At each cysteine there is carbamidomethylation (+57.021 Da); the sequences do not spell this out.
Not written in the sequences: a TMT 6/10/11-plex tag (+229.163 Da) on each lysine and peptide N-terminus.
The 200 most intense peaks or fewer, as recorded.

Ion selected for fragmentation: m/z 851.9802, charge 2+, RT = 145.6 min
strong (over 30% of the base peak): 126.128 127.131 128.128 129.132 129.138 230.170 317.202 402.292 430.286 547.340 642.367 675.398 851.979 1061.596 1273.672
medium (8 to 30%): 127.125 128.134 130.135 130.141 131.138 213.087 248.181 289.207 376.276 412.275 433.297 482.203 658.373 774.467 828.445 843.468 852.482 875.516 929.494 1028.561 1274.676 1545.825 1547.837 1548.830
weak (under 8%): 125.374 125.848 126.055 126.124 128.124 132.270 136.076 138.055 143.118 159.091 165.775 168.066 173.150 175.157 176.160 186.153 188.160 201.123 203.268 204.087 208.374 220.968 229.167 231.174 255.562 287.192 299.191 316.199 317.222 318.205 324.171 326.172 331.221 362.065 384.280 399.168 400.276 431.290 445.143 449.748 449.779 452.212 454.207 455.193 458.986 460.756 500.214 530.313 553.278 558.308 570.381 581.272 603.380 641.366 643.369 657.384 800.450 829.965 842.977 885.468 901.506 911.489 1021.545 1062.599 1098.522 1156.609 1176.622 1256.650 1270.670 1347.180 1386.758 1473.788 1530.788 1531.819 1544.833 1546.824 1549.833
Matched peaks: b1 = 317.202, cleaved tag = 230.170, precursor^2+ = 851.979, b2 = 430.286, b4 = 642.367, tag reporter = 126.128, tag reporter = 127.131, tag reporter = 128.128, y9 = 1273.672, a2 = 402.292, tag reporter = 129.132, y3 = 547.340, y4 = 675.398, tag reporter = 129.138, y7 = 1061.596, y2 = 433.297, tag reporter = 130.135, precursor^2+ M+1 = 852.482, y6 = 875.516, tag reporter = 128.134, y5 = 774.467, a1 = 289.207, y1 = 376.276, tag reporter = 131.138, tag reporter = 130.141, b6 = 929.494, y9 M+1 = 1274.676, y4-NH3 = 658.373, tag reporter = 127.125, b5 = 828.445, precursor-NH3^2+ = 843.468, b7 = 1028.561, b2-H2O = 412.275, internal PD = 213.087, precursor-H2O^2+ = 842.977, a5 = 800.450, y7 M+1 = 1062.599, immonium W = 159.091, internal PDWT = 500.214, internal PDW = 399.168, y3-NH3 = 530.313, y8 = 1176.622, b6-H2O = 911.489, y9-NH3 = 1256.650, b4 M+1 = 643.369, b9 = 1270.670, b2 M+1 = 431.290, y10 = 1386.758, tag reporter = 128.124, tag reporter = 126.124, cleaved tag M+1 = 231.174, y4-H2O = 657.384, b8 = 1156.609, b1 M+1 = 318.205, internal LPD = 326.172, internal TV = 201.123
Candidates, best first: {"SLPDWTVQNGK": "high"}
Modifications: only the fixed ones; Error: +0.2 ppm; Intensity explained: 86%; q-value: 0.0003; Species: Homo sapiens; Measured neutral mass: 1701.946 Da; Order not shown by the fragments: none

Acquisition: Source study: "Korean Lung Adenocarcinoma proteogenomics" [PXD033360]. Sample species: Homo sapiens. Experimental condition: material: lung tissue; clinical group: never-smoker lung adenocarcinoma without EGFR or ALK alteration; extract: tryptic peptides, high-pH reversed-phase fraction, global proteome; fraction: 8. Protease used: trypsin. Fragmentation was carried out by HCD, with Q Exactive as the instrument.